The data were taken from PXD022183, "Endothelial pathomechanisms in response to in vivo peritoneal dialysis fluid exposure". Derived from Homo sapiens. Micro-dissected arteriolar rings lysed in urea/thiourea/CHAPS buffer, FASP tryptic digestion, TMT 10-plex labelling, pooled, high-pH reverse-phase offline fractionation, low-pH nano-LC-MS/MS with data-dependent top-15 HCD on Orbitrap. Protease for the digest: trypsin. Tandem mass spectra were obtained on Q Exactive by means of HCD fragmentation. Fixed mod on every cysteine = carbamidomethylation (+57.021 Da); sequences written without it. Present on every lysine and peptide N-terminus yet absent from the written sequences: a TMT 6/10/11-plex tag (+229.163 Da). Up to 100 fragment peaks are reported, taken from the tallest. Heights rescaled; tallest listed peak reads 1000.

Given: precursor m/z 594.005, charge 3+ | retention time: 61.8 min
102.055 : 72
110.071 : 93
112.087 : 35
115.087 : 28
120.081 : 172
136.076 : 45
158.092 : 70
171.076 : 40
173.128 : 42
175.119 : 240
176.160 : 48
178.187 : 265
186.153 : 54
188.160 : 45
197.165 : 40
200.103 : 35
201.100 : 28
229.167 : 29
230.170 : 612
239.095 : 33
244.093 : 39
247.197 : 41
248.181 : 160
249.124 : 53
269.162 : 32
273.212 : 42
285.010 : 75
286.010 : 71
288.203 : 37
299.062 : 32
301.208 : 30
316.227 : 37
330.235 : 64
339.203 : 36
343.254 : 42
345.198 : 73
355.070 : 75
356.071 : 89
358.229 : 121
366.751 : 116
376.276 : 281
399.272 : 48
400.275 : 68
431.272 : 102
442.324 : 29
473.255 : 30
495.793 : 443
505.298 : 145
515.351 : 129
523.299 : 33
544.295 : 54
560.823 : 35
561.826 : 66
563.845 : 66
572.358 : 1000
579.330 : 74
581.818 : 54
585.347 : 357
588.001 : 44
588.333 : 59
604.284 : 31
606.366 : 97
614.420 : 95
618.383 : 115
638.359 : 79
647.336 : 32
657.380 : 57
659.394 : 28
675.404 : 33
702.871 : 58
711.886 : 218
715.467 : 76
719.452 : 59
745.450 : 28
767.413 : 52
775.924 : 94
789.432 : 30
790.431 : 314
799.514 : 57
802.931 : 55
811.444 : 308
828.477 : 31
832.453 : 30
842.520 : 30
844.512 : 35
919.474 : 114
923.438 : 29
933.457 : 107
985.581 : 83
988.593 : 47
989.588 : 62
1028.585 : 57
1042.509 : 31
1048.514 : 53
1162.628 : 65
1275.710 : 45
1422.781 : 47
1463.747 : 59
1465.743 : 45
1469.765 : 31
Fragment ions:
* 102.055 = imm(E)
* 112.087 = imm(R-NH3)
* 120.081 = imm(F)
* 230.170 = tag ion
* 316.227 = y3++
* 330.235 = a1
* 358.229 = b1
* 366.751 = y4++
* 376.276 = y1
* 431.272 = y5++
* 495.793 = y6++
* 505.298 = b2
* 515.351 = y2-NH3
* 581.818 = y8++
* 588.001 = parent-H2O+++
* 588.333 = parent-NH3+++
* 614.420 = y3-NH3
* 618.383 = b3
* 638.359 = y9++
* 675.404 = b4
* 702.871 = b10++
* 715.467 = y4-NH3
* 790.431 = b5
* 844.512 = y5-NH3
* 919.474 = b6
* 1048.514 = b7
* 1162.628 = y8
* 1275.710 = y9
* 1422.781 = y10
Assignment: QFLGDEETVRK, probability 0.99
PTMs: only the fixed ones
Elemental formula: C73[13C]8H132N18[15N]2O24
Explained intensity: 39%
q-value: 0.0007
Measured neutral mass: 1778.993 Da
Cleavage: one end was not made by the enzyme
Order taken from the database: V9-R10